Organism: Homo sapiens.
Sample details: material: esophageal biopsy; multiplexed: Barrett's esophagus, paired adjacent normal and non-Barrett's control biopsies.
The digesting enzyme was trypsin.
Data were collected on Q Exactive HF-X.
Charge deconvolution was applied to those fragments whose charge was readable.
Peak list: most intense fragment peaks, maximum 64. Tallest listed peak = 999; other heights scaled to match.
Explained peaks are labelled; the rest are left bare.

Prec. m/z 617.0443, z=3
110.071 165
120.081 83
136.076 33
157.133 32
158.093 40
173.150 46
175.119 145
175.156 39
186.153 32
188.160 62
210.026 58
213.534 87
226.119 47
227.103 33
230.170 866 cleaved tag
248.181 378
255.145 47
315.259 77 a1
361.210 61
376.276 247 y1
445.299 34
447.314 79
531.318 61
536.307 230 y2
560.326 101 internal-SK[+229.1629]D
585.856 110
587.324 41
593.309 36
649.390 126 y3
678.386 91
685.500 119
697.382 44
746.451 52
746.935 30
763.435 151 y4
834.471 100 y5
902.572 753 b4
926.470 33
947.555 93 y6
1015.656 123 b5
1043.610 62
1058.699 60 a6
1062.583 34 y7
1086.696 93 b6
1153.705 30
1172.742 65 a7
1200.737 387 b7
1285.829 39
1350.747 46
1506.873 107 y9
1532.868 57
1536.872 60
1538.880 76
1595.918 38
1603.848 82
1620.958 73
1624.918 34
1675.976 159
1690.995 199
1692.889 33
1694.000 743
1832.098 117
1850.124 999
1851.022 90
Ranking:
- [+229.1629]-ISK[+229.1629]DLANIC[+57.0215]K[+229.1629] (confidence 99%)
Modified residues: a TMT 6/10/11-plex tag on the N-terminus, a TMT 6/10/11-plex tag on K3, carbamidomethylation on C9 and a TMT 6/10/11-plex tag on K10
Monoisotopic mass: 1848.1111 Da
Mass error: -0.0 ppm
Intensity explained: 42%
Bonds covered: 8 of 9
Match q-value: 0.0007
From protein: Complex I assembly factor TIMMDC1, mitochondrial (TIMMDC1, Q9NPL8)
Location: 70-79
Species: Homo sapiens